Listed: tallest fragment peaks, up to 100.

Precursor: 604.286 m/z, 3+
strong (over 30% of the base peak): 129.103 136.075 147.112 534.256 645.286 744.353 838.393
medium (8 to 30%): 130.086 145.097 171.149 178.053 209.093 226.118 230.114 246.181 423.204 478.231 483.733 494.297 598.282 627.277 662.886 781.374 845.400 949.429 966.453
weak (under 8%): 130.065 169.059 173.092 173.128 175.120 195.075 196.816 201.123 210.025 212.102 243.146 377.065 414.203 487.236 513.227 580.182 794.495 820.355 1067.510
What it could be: {"NKDGETVTQGGDDFTVK": "99%"}
Elemental formula: C75H119N21O31 | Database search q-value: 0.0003 | From protein: Gelation factor (abpC, P13466) | Residues: 378-394 | Species: Dictyostelium discoideum | Neutral mass: 1809.836 Da
Peaks accounted for: y_1 at 147.112 | y_2 at 246.181 | y_4 at 494.297 | y_7 at 781.374 | y_8 at 838.393 | y_9 at 966.453 | y_9 2+ at 483.733 | y_10 at 1067.510 | y_10 2+ at 534.256 | b_2 at 243.146 | b_6 at 645.286 | b_7 at 744.353 | b_8 at 845.400 | b_8 2+ at 423.204 | b_9 2+ at 487.236 | y_1-H2O at 129.103 | y_1-NH3 at 130.086 | y_9-NH3 at 949.429 | b_2-NH3 at 226.118 | b_6-H2O at 627.277 | b_8-H2O 2+ at 414.203 | b_9-H2O 2+ at 478.231 | precursor-H2O 3+ at 598.282 | internal TV-CO at 173.128 | internal TV at 201.123 | internal TQ-H2O at 212.102 | internal TQ at 230.114

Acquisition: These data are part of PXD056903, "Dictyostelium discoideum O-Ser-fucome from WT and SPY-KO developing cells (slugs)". The sample derives from Dictyostelium discoideum. Sample conditions: strain: AX3; genotype: wild type; treatment: immunoprecipitation with anti-O-Ser-fucose antibody; extract: anti-FOS immunoprecipitate. Protease: trypsin. Instrument: Q Exactive Plus (fragmentation by HCD).